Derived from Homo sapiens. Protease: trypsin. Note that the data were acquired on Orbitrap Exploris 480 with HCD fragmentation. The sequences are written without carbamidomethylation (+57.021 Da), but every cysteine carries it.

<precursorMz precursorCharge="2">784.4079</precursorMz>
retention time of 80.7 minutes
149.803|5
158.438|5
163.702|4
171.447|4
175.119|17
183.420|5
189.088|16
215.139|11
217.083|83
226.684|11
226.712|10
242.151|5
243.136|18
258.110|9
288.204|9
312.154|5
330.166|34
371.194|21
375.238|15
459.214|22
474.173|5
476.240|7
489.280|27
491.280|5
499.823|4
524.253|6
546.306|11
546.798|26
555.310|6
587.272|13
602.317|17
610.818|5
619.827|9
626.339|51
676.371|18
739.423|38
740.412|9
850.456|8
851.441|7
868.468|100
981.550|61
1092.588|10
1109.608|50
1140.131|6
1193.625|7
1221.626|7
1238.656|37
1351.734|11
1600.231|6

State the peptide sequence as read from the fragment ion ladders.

Precursor m/z 784.4079 at 2+ works out to 1566.801 Da neutral mass.

y ladder (C-terminus first), start = water + proton (19.018):
y1 175.119: +156.101 = R
y2 288.204: +113.085 = L/I
y3 375.238: +87.034 = S
y4 489.280: +114.042 = N
y5 626.339: +137.059 = H
y6 739.423: +113.084 = L/I
y7 868.468: +129.045 = E
y8 981.550: +113.082 = L/I
y9 1109.608: +128.058 = Q
y10 1238.656: +129.048 = E
y11 1351.734: +113.078 = L/I
Subtract the last y ion from the whole peptide (MH+): 216.07 = a gap that fits D + T, or E + S (order open)

b series (read from the N-terminus; start 1.007, a proton):
b2 217.083: +216.076 = a gap that fits D + T, or E + S (order open)
b3 330.166: +113.083 = L/I
b4 459.214: +129.048 = E
b5 587.272: +128.058 = Q

These steps get as far as [216.076]LEQLELHNSLR, leaving the gaps open. Any L could be I.

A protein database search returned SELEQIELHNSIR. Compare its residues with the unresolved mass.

The gap of 216.076 is SE, calculated 216.075.
The whole peptide comes to 1566.800 Da, against 1566.801 measured.

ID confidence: 99%
Assigned peaks: 175.119 (y1); 189.088 (a2); 215.139 (internal EL-28); 217.083 (b2); 242.151 (internal QI); 243.136 (internal EL); 258.110 (internal EQ); 288.204 (y2); 312.154 (b3-18); 330.166 (b3); 371.194 (internal LEQ); 375.238 (y3); 459.214 (b4); 489.280 (y4); 491.280 (y8^2+); 546.306 (y9-18^2+); 546.798 (y9-17^2+); 555.310 (y9^2+); 587.272 (b5); 610.818 (y10-18^2+); 619.827 (y10^2+); 626.339 (y5); 676.371 (y11^2+); 739.423 (y6); 850.456 (y7-18); 851.441 (y7-17); 868.468 (y7); 981.550 (y8); 1092.588 (y9-17); 1109.608 (y9); 1221.626 (y10-17); 1238.656 (y10); 1351.734 (y11)